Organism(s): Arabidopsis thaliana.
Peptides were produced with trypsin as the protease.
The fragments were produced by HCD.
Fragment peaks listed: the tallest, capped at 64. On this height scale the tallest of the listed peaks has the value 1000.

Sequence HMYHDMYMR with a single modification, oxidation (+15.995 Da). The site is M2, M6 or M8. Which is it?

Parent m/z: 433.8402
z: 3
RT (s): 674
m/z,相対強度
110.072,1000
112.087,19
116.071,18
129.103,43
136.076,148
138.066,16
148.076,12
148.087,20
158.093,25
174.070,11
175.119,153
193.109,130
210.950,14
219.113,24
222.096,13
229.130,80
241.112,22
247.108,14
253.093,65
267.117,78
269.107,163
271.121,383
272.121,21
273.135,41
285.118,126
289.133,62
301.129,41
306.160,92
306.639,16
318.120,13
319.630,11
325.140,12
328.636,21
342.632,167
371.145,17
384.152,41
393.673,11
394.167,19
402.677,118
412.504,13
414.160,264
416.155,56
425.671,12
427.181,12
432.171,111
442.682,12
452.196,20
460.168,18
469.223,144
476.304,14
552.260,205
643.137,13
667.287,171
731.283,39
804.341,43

Ion(s) y2 at 306.160 and y3 at 469.223: match for M6, no match for M8. b2 at 269.107, b4++ at 285.118 and b5++ at 342.632 will fit M6 but will not fit M2. The site turns out to be M6: HMYHDM[Oxidation]YMR.

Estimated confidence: 99%
Peak annotations:
- 175.12: y1
- 306.16: y2
- 469.22: y3
- 731.28: y5
- 269.11: b2
- 432.17: b3
- 285.12: b4++
- 342.63: b5++
- 158.09: y1-NH3
- 289.13: y2-NH3
- 452.20: y3-NH3
- 552.26: y4-CH4SO
- 667.29: y5-CH4SO
- 425.67: y6-H2O++
- 414.16: b3-H2O
- 241.11: a2
- 253.09: internal HD
- 273.14: internal YH-CO
- 301.13: internal YH
- 416.16: internal YHD
- 110.07: Imm-H
- 112.09: Imm-R-NH3
- 136.08: Imm-Y